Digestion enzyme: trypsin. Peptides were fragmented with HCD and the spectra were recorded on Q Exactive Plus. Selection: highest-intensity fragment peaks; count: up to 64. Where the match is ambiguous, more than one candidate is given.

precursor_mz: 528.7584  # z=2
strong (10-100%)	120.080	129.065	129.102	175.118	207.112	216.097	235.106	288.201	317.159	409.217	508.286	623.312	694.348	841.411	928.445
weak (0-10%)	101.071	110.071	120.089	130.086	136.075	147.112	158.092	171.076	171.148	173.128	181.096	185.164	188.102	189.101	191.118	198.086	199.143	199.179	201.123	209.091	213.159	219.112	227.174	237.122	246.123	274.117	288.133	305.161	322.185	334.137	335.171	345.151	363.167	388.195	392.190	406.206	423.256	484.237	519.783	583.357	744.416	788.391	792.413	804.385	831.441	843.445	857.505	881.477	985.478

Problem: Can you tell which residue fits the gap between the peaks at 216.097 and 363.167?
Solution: The peaks are 147.070 apart, matching phenylalanine (F) with residue mass 147.068.

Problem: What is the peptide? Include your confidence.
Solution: AGSFADVSFR (almost certain)

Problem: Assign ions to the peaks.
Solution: 694.348 y6, 623.312 y5, 120.080 imm. F, 508.286 y4, 207.112 SF-CO internal, 841.411 y7, 175.118 y1, 409.217 y3, 216.097 b3, 129.065 b2, 235.106 SF internal, 928.445 y8, 198.086 b3-H2O, 985.478 y9, 335.171 a4, 158.092 y1-NH3, 219.112 FA internal, 191.118 FA-CO internal, 101.071 a2, 345.151 b4-H2O, 188.102 a3, 392.190 y3-NH3, 322.185 y2, 334.137 FAD internal, 305.161 y2-NH3, 484.237 y9-H2O^2, 363.167 b4

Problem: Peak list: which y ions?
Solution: y1, y2, y3, y4, y5, y6, y7, y8 and y9.